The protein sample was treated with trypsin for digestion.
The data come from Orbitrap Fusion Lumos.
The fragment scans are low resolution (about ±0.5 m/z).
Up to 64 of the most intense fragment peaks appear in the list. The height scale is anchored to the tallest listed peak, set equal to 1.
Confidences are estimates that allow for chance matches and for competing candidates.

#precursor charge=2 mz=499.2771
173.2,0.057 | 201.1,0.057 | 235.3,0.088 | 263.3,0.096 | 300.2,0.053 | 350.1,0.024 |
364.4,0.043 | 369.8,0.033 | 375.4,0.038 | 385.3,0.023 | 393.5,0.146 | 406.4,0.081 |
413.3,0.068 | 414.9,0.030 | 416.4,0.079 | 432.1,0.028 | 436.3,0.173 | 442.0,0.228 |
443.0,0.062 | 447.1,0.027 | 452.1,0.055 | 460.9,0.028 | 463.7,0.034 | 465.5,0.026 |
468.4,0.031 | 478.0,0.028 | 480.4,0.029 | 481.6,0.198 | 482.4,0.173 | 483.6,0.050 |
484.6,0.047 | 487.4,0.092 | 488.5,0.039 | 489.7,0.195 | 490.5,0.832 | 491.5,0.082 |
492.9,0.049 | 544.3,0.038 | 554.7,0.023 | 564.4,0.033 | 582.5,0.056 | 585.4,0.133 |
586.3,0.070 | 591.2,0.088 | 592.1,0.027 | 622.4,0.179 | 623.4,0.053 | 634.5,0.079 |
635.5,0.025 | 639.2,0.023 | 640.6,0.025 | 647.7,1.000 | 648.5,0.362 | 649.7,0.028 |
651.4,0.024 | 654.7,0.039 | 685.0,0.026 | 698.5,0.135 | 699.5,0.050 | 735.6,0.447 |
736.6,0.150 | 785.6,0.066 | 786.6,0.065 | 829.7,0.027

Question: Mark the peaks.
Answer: precursor-H2O 2+ 490.5 | y7 735.6 | y7 M+1 736.6 | b2 263.3 | y5 487.4 | a2 235.3 | y6 634.5 | y4 416.4 | b5 582.5 | b3 364.4 | y5 M+1 488.5 | b5-H2O 564.4 | y6 M+1 635.5

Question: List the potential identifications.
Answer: YVTFAGIAR
Conf.: 0.95

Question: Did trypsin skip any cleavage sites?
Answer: It has none.

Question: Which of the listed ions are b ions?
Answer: b2, b3 and b5.